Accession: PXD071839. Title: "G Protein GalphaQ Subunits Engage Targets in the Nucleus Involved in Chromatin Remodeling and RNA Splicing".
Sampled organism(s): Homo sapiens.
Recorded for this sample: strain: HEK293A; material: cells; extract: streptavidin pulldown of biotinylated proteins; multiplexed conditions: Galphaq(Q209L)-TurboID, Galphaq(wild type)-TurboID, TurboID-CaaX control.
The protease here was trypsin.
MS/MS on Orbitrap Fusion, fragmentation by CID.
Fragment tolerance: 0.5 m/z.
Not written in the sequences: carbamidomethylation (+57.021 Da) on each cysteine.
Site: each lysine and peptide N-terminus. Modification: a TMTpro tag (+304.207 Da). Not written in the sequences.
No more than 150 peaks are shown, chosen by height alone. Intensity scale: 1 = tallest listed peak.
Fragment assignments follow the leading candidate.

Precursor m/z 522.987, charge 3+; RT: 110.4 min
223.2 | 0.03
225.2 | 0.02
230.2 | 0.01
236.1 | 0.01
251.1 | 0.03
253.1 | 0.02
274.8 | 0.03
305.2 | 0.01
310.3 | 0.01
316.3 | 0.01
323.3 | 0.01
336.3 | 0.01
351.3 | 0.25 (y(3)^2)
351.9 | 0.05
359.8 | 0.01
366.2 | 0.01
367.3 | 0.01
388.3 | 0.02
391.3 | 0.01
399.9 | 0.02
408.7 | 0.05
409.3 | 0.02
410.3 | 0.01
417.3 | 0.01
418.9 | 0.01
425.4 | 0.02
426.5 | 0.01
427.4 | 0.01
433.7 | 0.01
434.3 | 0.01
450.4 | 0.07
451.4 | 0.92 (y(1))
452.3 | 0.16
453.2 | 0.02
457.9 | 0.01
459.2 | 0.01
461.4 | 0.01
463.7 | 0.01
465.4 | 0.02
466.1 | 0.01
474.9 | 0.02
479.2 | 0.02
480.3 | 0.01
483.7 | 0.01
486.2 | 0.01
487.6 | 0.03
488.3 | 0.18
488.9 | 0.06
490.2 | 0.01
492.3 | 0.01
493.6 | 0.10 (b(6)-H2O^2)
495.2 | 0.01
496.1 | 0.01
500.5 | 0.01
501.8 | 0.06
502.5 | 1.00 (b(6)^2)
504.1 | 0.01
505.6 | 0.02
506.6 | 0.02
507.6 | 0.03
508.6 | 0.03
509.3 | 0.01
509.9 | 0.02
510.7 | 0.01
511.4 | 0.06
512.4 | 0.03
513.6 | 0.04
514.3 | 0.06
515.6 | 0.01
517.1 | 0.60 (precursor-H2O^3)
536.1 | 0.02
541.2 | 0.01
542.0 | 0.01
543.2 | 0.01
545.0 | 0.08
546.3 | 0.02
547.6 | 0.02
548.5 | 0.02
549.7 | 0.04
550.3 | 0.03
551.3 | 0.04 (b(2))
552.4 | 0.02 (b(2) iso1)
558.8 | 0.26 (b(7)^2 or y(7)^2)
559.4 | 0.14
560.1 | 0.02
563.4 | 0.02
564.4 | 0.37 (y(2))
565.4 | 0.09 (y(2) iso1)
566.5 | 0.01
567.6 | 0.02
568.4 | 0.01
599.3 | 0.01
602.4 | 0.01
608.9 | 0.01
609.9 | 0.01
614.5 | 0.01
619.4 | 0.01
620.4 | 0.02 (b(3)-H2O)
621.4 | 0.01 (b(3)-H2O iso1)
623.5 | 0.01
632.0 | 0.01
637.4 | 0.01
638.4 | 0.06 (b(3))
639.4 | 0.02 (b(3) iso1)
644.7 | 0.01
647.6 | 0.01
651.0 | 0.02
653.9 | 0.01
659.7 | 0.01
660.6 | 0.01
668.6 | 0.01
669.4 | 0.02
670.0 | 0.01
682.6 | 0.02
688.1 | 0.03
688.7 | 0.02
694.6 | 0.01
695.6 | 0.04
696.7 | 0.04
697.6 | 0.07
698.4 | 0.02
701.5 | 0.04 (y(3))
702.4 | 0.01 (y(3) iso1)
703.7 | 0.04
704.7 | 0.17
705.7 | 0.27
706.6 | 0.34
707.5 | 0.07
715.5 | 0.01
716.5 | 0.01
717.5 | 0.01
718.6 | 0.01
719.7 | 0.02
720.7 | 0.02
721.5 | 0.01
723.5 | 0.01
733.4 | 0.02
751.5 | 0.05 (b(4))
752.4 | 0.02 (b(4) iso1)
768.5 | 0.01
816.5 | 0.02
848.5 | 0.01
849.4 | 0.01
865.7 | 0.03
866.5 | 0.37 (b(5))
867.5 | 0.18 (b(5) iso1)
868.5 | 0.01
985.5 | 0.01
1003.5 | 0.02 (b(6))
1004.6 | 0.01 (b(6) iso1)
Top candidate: FVSLDHIK
Estimated probability: 99%
Mods: only the fixed ones
Elemental formula: C61[13C]14H121N13[15N]4O18
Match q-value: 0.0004
Observed mass: 1565.939 Da
Order taken from the database: F1-V2